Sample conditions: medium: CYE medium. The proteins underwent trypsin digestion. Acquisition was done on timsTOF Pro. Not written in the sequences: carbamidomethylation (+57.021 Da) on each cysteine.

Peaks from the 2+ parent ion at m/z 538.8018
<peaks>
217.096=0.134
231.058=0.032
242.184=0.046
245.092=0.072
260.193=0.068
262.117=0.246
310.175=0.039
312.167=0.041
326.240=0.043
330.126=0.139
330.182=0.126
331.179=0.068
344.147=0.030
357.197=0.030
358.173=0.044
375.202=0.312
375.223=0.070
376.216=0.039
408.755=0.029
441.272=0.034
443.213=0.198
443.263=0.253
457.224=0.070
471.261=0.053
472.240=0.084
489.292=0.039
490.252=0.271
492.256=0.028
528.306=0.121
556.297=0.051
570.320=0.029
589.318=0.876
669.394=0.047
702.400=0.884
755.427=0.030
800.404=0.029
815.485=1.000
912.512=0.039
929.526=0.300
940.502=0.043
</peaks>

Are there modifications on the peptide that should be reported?
Modifications to report: none.

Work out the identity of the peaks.
m/z 260.193: y2
m/z 375.223: y3
m/z 490.252: y4
m/z 589.318: y5
m/z 702.400: y6
m/z 815.485: y7
m/z 929.526: y8
m/z 262.117: b2
m/z 375.202: b3
m/z 242.184: y2-H2O
m/z 472.240: y4-H2O
m/z 245.092: b2-NH3
m/z 358.173: b3-NH3
m/z 471.261: b4-NH3
m/z 570.320: b5-NH3
m/z 326.240: internal-LLV
m/z 330.126: internal-VDD
m/z 344.147: internal-DDL
m/z 441.272: internal-LLVD
m/z 443.213: internal-LVDD

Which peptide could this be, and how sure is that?
FNLLVDDLK, probability 0.99

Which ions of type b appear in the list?
b2 and b3.

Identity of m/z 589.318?
The peak at m/z 589.318 belongs to y5, i.e. the last 5 residues (VDDLK), charge 1+.